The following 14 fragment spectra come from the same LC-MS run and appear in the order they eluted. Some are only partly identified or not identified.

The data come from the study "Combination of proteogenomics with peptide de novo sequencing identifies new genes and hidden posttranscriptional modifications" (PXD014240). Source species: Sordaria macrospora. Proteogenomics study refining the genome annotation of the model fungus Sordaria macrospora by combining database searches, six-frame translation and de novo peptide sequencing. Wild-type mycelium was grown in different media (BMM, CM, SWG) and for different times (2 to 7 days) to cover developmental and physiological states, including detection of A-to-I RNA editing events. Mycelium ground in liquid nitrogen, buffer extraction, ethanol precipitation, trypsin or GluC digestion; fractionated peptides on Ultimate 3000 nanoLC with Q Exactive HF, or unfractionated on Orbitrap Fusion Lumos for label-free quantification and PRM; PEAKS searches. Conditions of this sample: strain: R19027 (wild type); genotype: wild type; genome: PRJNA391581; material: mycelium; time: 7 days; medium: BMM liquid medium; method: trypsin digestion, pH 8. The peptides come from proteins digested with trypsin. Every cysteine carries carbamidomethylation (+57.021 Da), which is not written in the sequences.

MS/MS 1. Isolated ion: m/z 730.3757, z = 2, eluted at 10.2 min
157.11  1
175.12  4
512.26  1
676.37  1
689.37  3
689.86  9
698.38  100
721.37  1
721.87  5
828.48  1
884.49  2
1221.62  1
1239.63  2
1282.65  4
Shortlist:
#1 RM(ox)SANPVANGGTIR	60%
Peak assignments:
m/z 157.11: y1-H2O
m/z 175.12: y1
m/z 512.26: b5-CH4SO
m/z 698.38: precursor-CH4SO++
m/z 721.37: precursor-H2O++
m/z 721.87: precursor-NH3++
m/z 884.49: y9

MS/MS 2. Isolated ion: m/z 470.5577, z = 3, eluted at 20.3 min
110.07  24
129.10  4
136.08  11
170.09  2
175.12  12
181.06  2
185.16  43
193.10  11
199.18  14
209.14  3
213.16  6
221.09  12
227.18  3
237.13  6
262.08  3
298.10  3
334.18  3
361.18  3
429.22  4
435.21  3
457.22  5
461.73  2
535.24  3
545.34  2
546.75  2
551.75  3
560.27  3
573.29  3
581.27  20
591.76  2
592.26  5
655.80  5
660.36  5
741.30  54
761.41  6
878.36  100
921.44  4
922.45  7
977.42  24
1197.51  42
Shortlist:
#1 VIGYVHCGYGER	99%
PTMs: only the fixed ones; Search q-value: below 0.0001
Peak assignments:
m/z 110.07: Imm-H
m/z 136.08: Imm-Y
m/z 175.12: y1
m/z 185.16: a2
m/z 193.10: GY-CO internal
m/z 209.14: VH-CO internal
m/z 213.16: b2
m/z 221.09: GY internal
m/z 237.13: VH internal
m/z 298.10: HC internal
m/z 334.18: IGY internal
m/z 361.18: y3
m/z 457.22: GYVH internal
m/z 581.27: y5
m/z 655.80: y11++
m/z 741.30: y6
m/z 878.36: y7
m/z 977.42: y8
m/z 1197.51: y10

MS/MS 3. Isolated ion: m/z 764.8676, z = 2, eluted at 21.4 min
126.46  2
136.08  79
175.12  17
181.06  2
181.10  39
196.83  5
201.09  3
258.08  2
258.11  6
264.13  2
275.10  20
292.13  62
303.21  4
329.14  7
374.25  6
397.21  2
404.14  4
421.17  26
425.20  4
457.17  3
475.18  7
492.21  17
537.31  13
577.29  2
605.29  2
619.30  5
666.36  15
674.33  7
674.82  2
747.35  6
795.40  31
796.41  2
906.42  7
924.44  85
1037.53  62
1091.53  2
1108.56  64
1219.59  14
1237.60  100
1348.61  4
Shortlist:
#1 YQEAIEEEYAKR	99%
PTMs: none; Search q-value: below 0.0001
Peak assignments:
m/z 136.08: Imm-Y
m/z 175.12: y1
m/z 201.09: EA internal
m/z 258.11: QE internal
m/z 264.13: a2
m/z 275.10: b2-NH3
m/z 292.13: b2
m/z 303.21: y2
m/z 329.14: QEA internal
m/z 374.25: y3
m/z 404.14: b3-NH3
m/z 421.17: b3
m/z 475.18: b4-NH3
m/z 492.21: b4
m/z 537.31: y4
m/z 605.29: b5
m/z 619.30: y10++
m/z 666.36: y5
m/z 674.33: y11-H2O++
m/z 674.82: y11-NH3++
m/z 795.40: y6
m/z 906.42: y7-H2O
m/z 924.44: y7
m/z 1037.53: y8
m/z 1091.53: y9-NH3
m/z 1108.56: y9
m/z 1219.59: y10-H2O
m/z 1237.60: y10

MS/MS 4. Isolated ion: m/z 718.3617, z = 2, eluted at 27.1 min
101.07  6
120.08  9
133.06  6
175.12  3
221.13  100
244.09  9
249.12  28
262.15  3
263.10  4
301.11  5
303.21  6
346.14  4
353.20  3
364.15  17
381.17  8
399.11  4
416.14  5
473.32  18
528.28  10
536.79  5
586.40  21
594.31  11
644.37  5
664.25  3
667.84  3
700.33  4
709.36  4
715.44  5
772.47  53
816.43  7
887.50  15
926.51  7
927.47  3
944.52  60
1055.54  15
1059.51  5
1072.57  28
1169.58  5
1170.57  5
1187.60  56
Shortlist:
#1 TFDQGDGELGLRK	99%
PTMs: none; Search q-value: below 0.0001
Peak assignments:
m/z 101.07: Imm-Q
m/z 120.08: Imm-F
m/z 221.13: a2
m/z 244.09: DQ internal
m/z 249.12: b2
m/z 263.10: FD internal
m/z 301.11: DQG internal
m/z 303.21: y2
m/z 346.14: b3-H2O
m/z 364.15: b3
m/z 416.14: DQGD internal
m/z 473.32: y4
m/z 528.28: y10-NH3++
m/z 536.79: y10++
m/z 586.40: y5
m/z 594.31: y11++
m/z 664.25: b6
m/z 667.84: y12++
m/z 709.36: precursor-H2O++
m/z 715.44: y6
m/z 772.47: y7
m/z 887.50: y8
m/z 926.51: y9-H2O
m/z 944.52: y9
m/z 1055.54: y10-NH3
m/z 1072.57: y10
m/z 1170.57: y11-NH3
m/z 1187.60: y11

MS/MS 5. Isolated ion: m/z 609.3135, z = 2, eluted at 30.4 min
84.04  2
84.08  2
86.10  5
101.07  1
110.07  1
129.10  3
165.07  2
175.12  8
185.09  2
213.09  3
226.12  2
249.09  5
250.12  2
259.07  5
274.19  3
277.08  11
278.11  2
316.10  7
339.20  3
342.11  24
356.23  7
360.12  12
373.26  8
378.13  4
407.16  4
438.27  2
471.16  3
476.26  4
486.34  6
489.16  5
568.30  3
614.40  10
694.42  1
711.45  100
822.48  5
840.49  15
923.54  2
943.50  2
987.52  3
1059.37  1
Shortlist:
#1 ETM(ox)EPGAIVVR	99%
PTMs: oxidation on M3; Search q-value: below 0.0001
Peak assignments:
m/z 84.04: Imm-E-H2O
m/z 86.10: Imm-L/I
m/z 175.12: y1
m/z 213.09: b2-H2O
m/z 226.12: PGA internal
m/z 249.09: TM(ox) internal
m/z 259.07: M(ox)E-H2O internal
m/z 274.19: y2
m/z 277.08: M(ox)E internal
m/z 339.20: PGAI internal
m/z 356.23: y7++
m/z 360.12: b3-H2O
m/z 373.26: y3
m/z 378.13: b3
m/z 438.27: PGAIV internal
m/z 486.34: y4
m/z 489.16: b4-H2O
m/z 614.40: y6
m/z 694.42: y7-NH3
m/z 711.45: y7
m/z 822.48: y8-H2O
m/z 840.49: y8
m/z 987.52: y9

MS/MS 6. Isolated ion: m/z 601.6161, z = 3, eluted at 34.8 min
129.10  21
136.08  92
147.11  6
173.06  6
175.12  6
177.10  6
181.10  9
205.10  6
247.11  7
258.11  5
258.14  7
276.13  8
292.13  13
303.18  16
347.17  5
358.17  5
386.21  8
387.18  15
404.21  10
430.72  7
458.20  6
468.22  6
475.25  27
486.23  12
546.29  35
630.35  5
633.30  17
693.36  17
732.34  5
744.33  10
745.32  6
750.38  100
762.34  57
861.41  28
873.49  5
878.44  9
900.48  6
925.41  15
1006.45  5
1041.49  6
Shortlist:
#1 DGGKQFEYQGFAAQEK	99%
PTMs: none; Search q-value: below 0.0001
Peak assignments:
m/z 129.10: y1-H2O
m/z 136.08: Imm-Y
m/z 147.11: y1
m/z 173.06: b2
m/z 177.10: GF-CO internal
m/z 205.10: GF internal
m/z 258.11: QE internal
m/z 258.14: y2-H2O
m/z 292.13: YQ internal
m/z 347.17: GFAA internal
m/z 358.17: b4
m/z 386.21: y3-H2O
m/z 387.18: y3-NH3
m/z 404.21: y3
m/z 430.72: y8-H2O++
m/z 468.22: b5-H2O
m/z 475.25: y4
m/z 486.23: b5
m/z 546.29: y5
m/z 633.30: b6
m/z 693.36: y6
m/z 744.33: b7-H2O
m/z 745.32: b7-NH3
m/z 750.38: y7
m/z 762.34: b7
m/z 861.41: y8-NH3
m/z 878.44: y8
m/z 925.41: b8
m/z 1041.49: y9

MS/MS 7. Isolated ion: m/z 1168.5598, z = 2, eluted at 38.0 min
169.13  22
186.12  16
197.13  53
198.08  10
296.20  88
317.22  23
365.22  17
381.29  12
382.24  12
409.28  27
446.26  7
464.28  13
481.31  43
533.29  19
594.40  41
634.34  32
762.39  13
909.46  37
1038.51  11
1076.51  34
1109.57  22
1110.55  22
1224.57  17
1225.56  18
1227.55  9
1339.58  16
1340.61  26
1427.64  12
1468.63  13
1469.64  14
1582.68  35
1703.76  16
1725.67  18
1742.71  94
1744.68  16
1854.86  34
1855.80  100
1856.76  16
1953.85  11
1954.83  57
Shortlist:
#1 GKPVVICNEDDAEFQTSEAVK	99%
PTMs: only the fixed ones; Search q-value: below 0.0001
Peak assignments:
m/z 186.12: b2
m/z 197.13: PV internal
m/z 296.20: PVV internal
m/z 317.22: y3
m/z 365.22: b4-NH3
m/z 382.24: b4
m/z 409.28: PVVI internal
m/z 446.26: y4
m/z 464.28: b5-NH3
m/z 481.31: b5
m/z 533.29: y5
m/z 594.40: b6
m/z 634.34: y6
m/z 762.39: y7
m/z 909.46: y8
m/z 1038.51: y9
m/z 1224.57: y11
m/z 1227.55: b11
m/z 1339.58: y12
m/z 1427.64: b13
m/z 1468.63: y13
m/z 1469.64: y13 M+1
m/z 1582.68: y14
m/z 1725.67: y15-NH3
m/z 1742.71: y15
m/z 1855.80: y16

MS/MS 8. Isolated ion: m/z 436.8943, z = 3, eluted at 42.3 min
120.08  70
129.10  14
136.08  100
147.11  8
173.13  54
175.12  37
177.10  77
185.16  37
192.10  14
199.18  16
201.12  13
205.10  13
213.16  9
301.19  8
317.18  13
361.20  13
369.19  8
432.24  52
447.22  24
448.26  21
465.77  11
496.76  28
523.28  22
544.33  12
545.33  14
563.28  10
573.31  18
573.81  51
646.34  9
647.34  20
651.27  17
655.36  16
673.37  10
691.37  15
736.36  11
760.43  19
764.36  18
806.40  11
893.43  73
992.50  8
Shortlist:
#1 YTDRDLIAWR	99%
PTMs: none; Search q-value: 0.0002
Peak assignments:
m/z 136.08: Imm-Y
m/z 175.12: y1
m/z 361.20: y2
m/z 432.24: y3
m/z 573.31: y9++
m/z 651.27: b5
m/z 736.36: a6
m/z 764.36: b6
Another precursor seems to contribute: GFIVSDKDFGPK/3 at m/z 437.23, with y1 147.11, b2 205.10, y3 301.19, y4 448.26, y5 563.28, y6 691.37, y7 806.40, y8 893.43, y9 992.50

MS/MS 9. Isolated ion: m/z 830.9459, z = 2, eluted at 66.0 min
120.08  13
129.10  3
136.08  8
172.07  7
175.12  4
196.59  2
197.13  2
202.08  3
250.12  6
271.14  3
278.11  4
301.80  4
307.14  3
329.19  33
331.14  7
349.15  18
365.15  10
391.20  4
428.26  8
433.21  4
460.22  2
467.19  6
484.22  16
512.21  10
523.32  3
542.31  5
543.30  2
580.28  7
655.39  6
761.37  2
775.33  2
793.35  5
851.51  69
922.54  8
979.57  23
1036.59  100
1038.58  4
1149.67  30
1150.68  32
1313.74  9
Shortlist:
#1 FSNYLGGAPVLNVPGR	99%
PTMs: none; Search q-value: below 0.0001
Peak assignments:
m/z 120.08: Imm-F
m/z 136.08: Imm-Y
m/z 175.12: y1
m/z 197.13: PV internal
m/z 202.08: SN internal
m/z 250.12: NY-CO internal
m/z 278.11: NY internal
m/z 329.19: y3
m/z 331.14: b3-H2O
m/z 349.15: b3
m/z 365.15: SNY internal
m/z 391.20: NYL internal
m/z 428.26: y4
m/z 484.22: a4
m/z 512.21: b4
m/z 523.32: PVLNV internal
m/z 542.31: y5
m/z 655.39: y6
m/z 793.35: b8-NH3
m/z 851.51: y8
m/z 922.54: y9
m/z 979.57: y10
m/z 1036.59: y11
m/z 1149.67: y12
m/z 1150.68: y12 M+1

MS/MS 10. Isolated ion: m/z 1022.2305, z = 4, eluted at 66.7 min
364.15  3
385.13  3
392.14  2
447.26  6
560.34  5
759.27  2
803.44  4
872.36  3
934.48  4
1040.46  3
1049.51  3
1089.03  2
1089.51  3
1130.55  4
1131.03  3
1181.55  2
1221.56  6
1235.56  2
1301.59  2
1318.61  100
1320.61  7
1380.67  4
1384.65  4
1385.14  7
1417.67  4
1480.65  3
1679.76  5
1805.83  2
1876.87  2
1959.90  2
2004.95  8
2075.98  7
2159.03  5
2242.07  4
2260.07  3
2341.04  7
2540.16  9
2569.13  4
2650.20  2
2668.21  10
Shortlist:
#1 AKPGEESSKVETHPSDPLDATTFDEVPGDDMGWLSVNK	90%
PTMs: none; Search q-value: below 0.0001
Peak assignments:
m/z 364.15: TFD internal
m/z 385.13: PGDD internal
m/z 392.14: FDE internal
m/z 447.26: y4
m/z 560.34: y5
m/z 803.44: y7
m/z 934.48: y8
m/z 1049.51: y9
m/z 1089.03: b21++
m/z 1130.55: b22-H2O++
m/z 1131.03: b22-NH3++
m/z 1221.56: y11
m/z 1301.59: y12-NH3
m/z 1318.61: y12
m/z 1380.67: b13
m/z 1384.65: b26++
m/z 1385.14: b26++ M+1
m/z 1417.67: y13
m/z 1679.76: b16
m/z 2004.95: b19
m/z 2075.98: b20
m/z 2159.03: b21-H2O
m/z 2260.07: b22-H2O
m/z 2540.16: b24

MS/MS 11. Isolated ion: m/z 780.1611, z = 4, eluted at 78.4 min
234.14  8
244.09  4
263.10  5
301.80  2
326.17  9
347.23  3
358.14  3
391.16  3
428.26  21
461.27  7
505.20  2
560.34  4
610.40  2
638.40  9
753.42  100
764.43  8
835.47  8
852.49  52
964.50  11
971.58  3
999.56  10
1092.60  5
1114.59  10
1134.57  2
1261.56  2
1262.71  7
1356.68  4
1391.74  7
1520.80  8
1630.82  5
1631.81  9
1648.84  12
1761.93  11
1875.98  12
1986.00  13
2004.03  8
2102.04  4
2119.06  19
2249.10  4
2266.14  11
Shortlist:
#1 RLGTPLDVFDQNIQEEGLKEAGFVNISK	99%
PTMs: none; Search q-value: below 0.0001
Peak assignments:
m/z 234.14: y2
m/z 244.09: DQ internal
m/z 263.10: FD internal
m/z 326.17: PLD internal
m/z 347.23: y3
m/z 358.14: DQN internal
m/z 391.16: FDQ internal
m/z 428.26: b4
m/z 461.27: y4
m/z 505.20: FDQN internal
m/z 560.34: y5
m/z 610.40: a6
m/z 638.40: b6
m/z 753.42: b7
m/z 764.43: y7
m/z 835.47: y8
m/z 852.49: b8
m/z 964.50: y9
m/z 999.56: b9
m/z 1092.60: y10
m/z 1114.59: b10
m/z 1262.71: y12
m/z 1356.68: b12
m/z 1391.74: y13
m/z 1520.80: y14
m/z 1630.82: y15-H2O
m/z 1631.81: y15-NH3
m/z 1648.84: y15
m/z 1761.93: y16
m/z 1875.98: y17
m/z 1986.00: y18-H2O
m/z 2004.03: y18
m/z 2102.04: y19-NH3
m/z 2119.06: y19
m/z 2249.10: y20-NH3
m/z 2266.14: y20

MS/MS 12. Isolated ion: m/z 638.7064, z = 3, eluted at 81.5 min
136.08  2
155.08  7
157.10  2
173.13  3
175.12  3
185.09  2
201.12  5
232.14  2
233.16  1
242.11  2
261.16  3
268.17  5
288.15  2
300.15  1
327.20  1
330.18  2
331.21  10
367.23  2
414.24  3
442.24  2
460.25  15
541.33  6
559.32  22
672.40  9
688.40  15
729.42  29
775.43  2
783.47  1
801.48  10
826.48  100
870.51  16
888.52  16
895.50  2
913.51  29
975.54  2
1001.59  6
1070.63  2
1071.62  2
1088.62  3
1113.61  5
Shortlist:
#1 KEGILFLSISPGLVEVGR	99%
PTMs: none; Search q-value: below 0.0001
Peak assignments:
m/z 155.08: PG internal
m/z 157.10: VG internal
m/z 173.13: LS-CO internal
m/z 175.12: y1
m/z 185.09: SP internal
m/z 201.12: LS internal
m/z 232.14: y2
m/z 233.16: LF-CO internal
m/z 242.11: SPG internal
m/z 261.16: LF internal
m/z 268.17: PGL internal
m/z 288.15: SIS internal
m/z 300.15: EGI internal
m/z 331.21: y3
m/z 367.23: PGLV internal
m/z 442.24: y4-H2O
m/z 460.25: y4
m/z 541.33: b5
m/z 559.32: y5
m/z 672.40: y6
m/z 688.40: b6
m/z 729.42: y7
m/z 783.47: b7-H2O
m/z 801.48: b7
m/z 826.48: y8
m/z 888.52: b8
m/z 895.50: y9-H2O
m/z 913.51: y9
m/z 1001.59: b9
m/z 1070.63: b10-H2O

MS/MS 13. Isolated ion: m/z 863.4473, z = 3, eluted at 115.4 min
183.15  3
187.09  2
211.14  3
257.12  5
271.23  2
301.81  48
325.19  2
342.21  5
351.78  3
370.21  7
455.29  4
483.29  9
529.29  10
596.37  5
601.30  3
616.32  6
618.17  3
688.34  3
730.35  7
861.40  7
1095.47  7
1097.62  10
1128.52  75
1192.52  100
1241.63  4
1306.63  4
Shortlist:
#1 LGGAAILSPIFGWLPSM(ox)MNSPAWR	85%
#2 LGGAAILSPIFGWLPSMM(ox)NSPAWR	5%
PTMs: oxidation on M17; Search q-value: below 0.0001
Peak assignments (best match):
m/z 183.15: PI-CO internal
m/z 211.14: PI internal
m/z 257.12: GGAA internal
m/z 342.21: a5
m/z 370.21: b5
m/z 455.29: a6
m/z 483.29: b6
m/z 529.29: y4
m/z 596.37: b7
m/z 616.32: y5
m/z 730.35: y6
m/z 861.40: y7
m/z 1095.47: y9
m/z 1097.62: b12
m/z 1128.52: y10-CH4SO
m/z 1192.52: y10

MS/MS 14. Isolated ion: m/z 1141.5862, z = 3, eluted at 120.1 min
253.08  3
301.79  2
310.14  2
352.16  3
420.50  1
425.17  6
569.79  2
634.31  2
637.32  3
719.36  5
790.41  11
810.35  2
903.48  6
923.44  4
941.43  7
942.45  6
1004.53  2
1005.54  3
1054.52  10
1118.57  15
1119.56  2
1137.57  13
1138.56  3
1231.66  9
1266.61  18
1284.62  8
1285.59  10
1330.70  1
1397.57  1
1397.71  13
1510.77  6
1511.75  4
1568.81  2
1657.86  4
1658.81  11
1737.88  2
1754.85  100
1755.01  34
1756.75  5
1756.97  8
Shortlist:
#1 DHVNQFSIITELLGTPPDDVINTIASENTLR	90%
PTMs: none; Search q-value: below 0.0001
Peak assignments:
m/z 310.14: PPD internal
m/z 352.16: b3
m/z 425.17: PPDD internal
m/z 637.32: PPDDVI internal
m/z 719.36: y6
m/z 790.41: y7
m/z 810.35: b7-H2O
m/z 903.48: y8
m/z 923.44: b8-H2O
m/z 941.43: b8
m/z 1004.53: y9
m/z 1054.52: b9
m/z 1118.57: y10
m/z 1137.57: b10-H2O
m/z 1138.56: b10-NH3
m/z 1231.66: y11
m/z 1266.61: b11-H2O
m/z 1284.62: b11
m/z 1330.70: y12
m/z 1397.71: b12
m/z 1510.77: b13
m/z 1754.85: y16